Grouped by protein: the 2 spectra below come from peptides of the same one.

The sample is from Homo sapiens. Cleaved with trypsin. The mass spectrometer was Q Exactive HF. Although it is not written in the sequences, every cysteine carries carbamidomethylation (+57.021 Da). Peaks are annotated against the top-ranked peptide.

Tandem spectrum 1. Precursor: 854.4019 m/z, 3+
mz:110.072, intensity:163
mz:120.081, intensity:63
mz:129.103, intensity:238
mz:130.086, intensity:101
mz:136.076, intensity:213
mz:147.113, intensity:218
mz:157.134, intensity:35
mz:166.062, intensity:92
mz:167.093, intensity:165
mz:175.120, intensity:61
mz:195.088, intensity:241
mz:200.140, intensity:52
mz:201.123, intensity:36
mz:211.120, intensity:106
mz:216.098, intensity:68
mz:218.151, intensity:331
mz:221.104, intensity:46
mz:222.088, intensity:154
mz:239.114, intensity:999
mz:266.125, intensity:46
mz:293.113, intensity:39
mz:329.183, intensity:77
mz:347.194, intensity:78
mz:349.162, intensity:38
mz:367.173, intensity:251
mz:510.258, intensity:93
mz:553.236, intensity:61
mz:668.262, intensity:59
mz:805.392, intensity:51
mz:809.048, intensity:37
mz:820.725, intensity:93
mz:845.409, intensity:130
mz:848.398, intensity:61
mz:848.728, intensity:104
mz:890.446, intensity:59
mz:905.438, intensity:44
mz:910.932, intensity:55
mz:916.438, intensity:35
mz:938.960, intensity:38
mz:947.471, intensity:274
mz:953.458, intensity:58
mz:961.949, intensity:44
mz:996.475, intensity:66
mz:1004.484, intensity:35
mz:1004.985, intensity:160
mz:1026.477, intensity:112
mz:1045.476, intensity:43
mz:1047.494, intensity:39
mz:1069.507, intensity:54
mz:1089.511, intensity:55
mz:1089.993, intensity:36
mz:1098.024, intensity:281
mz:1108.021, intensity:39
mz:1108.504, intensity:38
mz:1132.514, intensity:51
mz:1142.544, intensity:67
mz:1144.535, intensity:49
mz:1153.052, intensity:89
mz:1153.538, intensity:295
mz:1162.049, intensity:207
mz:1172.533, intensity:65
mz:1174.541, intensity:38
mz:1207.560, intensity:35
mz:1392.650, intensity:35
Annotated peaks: {"110.072": "immonium H", "129.103": "y1-H2O", "130.086": "y1-NH3", "136.076": "immonium Y", "147.113": "y1", "200.140": "y2-H2O", "201.123": "y2-NH3", "211.120": "a2", "218.151": "y2", "221.104": "b2-H2O", "239.114": "b2", "266.125": "int(HQ)", "293.113": "int(EY)", "329.183": "y3-H2O", "347.194": "y3", "349.162": "b3-H2O", "367.173": "b3", "510.258": "y4", "553.236": "b5", "668.262": "b6", "805.392": "y14++", "820.725": "y22+++", "848.398": "b16++", "848.728": "precursor-NH3+++", "890.446": "y16++", "938.960": "y17-NH3++", "947.471": "y17++", "953.458": "y8", "961.949": "b18++", "996.475": "y18-NH3++", "1004.985": "y18++", "1026.477": "b19++", "1069.507": "y19++", "1089.511": "y20-NH3++", "1098.024": "y20++", "1108.021": "b20++", "1153.052": "y21-H2O++", "1153.538": "y21-NH3++", "1162.049": "y21++", "1172.533": "b21++", "1207.560": "y10-NH3"}
Proposed peptide: THQGEN[Deamidated]NGLANSIRDSLNEYEAK 95%

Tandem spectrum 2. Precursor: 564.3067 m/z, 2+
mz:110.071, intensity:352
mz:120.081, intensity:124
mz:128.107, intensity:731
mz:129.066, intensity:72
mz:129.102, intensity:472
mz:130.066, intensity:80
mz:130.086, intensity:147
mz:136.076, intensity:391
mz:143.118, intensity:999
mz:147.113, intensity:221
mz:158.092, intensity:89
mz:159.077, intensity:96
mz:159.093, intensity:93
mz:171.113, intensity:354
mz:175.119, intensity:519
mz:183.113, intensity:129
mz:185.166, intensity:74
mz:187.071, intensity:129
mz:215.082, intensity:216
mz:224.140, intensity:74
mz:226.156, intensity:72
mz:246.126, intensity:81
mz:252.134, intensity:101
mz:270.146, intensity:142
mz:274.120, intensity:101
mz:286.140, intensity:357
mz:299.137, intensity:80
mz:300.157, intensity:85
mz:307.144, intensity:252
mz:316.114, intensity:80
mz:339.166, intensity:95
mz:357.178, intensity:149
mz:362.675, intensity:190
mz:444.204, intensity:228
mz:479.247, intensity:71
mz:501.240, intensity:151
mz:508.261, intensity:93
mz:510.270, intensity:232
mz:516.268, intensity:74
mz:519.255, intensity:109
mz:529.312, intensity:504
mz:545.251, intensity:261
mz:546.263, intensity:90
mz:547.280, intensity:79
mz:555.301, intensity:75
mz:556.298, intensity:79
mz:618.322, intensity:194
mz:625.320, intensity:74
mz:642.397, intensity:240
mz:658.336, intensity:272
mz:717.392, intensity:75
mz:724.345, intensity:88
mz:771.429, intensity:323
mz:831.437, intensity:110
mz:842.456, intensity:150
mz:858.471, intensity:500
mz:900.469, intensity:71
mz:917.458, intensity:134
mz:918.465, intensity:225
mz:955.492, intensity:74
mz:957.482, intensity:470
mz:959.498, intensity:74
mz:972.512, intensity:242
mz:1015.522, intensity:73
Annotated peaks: {"128.107": "a1", "158.092": "y1-NH3", "175.119": "y1", "252.134": "b2-H2O", "270.146": "b2", "339.166": "b3-H2O", "357.178": "b3", "529.312": "y4", "555.301": "precursor-H2O++", "642.397": "y5", "858.471": "y7", "955.492": "y8-NH3", "972.512": "y8"}
Proposed peptide: [Acetyl]-LNSELPKER 85%

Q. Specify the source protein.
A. Laminin subunit alpha-3 (LAMA3, Q16787).